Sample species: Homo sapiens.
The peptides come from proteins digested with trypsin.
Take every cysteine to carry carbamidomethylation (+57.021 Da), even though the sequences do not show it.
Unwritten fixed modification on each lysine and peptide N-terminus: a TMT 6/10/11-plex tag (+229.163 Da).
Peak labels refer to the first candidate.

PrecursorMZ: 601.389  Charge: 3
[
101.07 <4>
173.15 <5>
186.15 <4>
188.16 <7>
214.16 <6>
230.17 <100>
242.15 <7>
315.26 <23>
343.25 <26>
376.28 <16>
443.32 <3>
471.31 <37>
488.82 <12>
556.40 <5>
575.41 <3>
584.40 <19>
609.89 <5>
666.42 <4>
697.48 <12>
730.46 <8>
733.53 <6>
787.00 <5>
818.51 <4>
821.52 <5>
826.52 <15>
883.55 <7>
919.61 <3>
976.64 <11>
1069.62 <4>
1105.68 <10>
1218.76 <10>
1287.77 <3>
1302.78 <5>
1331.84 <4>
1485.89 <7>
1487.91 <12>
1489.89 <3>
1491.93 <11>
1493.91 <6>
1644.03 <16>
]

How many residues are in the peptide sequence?
A total of 9 residues.

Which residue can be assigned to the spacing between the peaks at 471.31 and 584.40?
The gap is 113.09, which matches leucine or isoleucine (L/I), residue mass 113.08.

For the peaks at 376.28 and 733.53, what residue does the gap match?
A gap of 357.25 fits lysine (K) with a TMT 6/10/11-plex tag, residue mass 357.26.

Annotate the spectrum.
[(376.28, "y1"), (733.53, "y2"), (919.61, "y3"), (976.64, "y4"), (488.82, "y4++"), (1105.68, "y5"), (1218.76, "y6"), (609.89, "y6++"), (1331.84, "y7"), (666.42, "y7++"), (730.46, "y8++"), (343.25, "b1"), (471.31, "b2"), (584.40, "b3"), (697.48, "b4"), (826.52, "b5"), (883.55, "b6"), (1069.62, "b7"), (315.26, "a1"), (443.32, "a2"), (556.40, "a3"), (214.16, "internal-QI-CO"), (242.15, "internal-QI"), (101.07, "Imm-Q"), (230.17, "whole tag")]

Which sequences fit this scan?
IQILEGWKK
Confidence: 99%